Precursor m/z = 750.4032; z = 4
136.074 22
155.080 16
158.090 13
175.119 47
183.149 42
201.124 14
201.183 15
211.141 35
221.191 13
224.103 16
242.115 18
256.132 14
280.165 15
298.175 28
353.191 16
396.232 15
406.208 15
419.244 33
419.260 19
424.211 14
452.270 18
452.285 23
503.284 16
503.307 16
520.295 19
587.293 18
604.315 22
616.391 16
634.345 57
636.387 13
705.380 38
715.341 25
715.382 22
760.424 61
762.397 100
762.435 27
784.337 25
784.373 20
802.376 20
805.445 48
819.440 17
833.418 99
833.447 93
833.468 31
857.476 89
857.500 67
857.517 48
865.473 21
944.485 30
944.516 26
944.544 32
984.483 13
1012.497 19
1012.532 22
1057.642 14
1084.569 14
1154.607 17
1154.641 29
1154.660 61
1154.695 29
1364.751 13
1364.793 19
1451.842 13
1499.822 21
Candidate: [iTRAQ8plex]-NTNAGAPPGTAYQSPLPLSPGSLSAVAR [0.99]
Error: +0.3 ppm
Share of listed intensity explained: 45%
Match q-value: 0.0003
Protein's organism: Felis catus
Neutral mass: 2997.584 Da
Explained peaks: y1 175.119 | y5 503.284 | y8 760.424 | y9 857.476 | y10 944.516 | y12 1154.660 | y14 1364.793 | y15 1451.842 | b1 419.260 | b2 520.295 | b3 634.345 | b4 705.380 | b5 762.397 | b6 833.447 | b9 1084.569 | y1-17 158.090 | a6 805.445 | internal SPG-18 224.103 | internal SPG 242.115 | internal PGT 256.132 | internal SPL-18 280.165 | internal SPL 298.175 | Imm-Y 136.074

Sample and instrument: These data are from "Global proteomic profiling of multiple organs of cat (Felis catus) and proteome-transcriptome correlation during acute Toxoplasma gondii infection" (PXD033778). The specimen is from Felis catus. Conditions of this sample: time: 7 days post-infection. Protein cleavage by trypsin. Data acquired on TripleTOF 5600.